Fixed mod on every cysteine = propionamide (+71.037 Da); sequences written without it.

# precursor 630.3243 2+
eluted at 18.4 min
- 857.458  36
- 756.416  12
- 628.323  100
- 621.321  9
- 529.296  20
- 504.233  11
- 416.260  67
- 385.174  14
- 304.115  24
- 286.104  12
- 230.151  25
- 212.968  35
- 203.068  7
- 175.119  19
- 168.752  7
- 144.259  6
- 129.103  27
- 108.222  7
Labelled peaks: 175.119 y1, 203.068 b2, 230.151 int TK, 286.104 b3-H2O, 304.115 b3, 385.174 b4-H2O, 504.233 b5, 529.296 y10++, 621.321 prec-H2O++, 628.323 y6, 756.416 y7, 857.458 y8
First choice: SDTVTKPGPAMR
Posterior probability: 0.99
Alternatives: none
PTMs: none
Theoretical neutral mass: 1258.6340 Da
Precursor mass error: +0.1 ppm
Matched intensity: 66%
Bonds covered: 6 of 11
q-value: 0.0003
Organism: Bos taurus
Order not fixed by the main ion series: S1-D2, P7-M11

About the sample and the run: The origin of the sample is Bos taurus. The sample: strain: German Holstein; material: kidney cortex and medulla; medium: total mixed ration, 15% crude protein. The peptides result from digestion with trypsin. Spectra from Q Exactive HF.